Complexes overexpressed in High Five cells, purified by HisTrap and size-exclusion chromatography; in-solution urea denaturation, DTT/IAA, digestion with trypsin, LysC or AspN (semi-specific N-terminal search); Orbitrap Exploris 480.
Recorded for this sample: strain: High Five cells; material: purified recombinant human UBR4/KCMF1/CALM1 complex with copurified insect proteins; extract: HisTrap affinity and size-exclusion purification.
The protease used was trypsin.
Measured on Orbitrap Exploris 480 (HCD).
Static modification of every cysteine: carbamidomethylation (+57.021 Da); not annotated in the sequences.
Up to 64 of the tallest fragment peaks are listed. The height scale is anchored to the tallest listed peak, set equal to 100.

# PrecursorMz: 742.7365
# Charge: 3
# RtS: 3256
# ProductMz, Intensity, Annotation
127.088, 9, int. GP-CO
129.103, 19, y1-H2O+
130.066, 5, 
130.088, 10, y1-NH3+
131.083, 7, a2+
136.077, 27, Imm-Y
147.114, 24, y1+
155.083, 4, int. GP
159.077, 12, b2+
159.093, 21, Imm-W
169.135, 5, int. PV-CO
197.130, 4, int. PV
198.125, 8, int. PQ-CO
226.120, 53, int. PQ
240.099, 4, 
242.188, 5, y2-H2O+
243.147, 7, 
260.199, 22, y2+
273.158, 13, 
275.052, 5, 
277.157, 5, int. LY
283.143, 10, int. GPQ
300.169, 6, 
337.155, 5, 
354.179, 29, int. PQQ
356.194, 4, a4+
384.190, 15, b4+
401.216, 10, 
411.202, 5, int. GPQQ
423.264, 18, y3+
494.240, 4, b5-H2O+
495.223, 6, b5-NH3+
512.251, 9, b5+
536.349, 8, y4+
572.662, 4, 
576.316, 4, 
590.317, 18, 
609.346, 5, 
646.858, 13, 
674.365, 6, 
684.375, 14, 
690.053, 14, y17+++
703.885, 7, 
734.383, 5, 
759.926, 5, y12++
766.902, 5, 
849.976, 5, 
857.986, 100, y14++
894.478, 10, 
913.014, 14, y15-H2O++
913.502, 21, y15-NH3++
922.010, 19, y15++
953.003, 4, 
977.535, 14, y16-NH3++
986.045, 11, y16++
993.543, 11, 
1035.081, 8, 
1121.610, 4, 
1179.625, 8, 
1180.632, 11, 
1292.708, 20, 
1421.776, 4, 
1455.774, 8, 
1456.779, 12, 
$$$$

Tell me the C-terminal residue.
K, that is, lysine.

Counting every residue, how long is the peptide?
Its length is 19 residues.

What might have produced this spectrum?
{"TGPQQPVIERPSDVWLYLK": "firm, 99%"}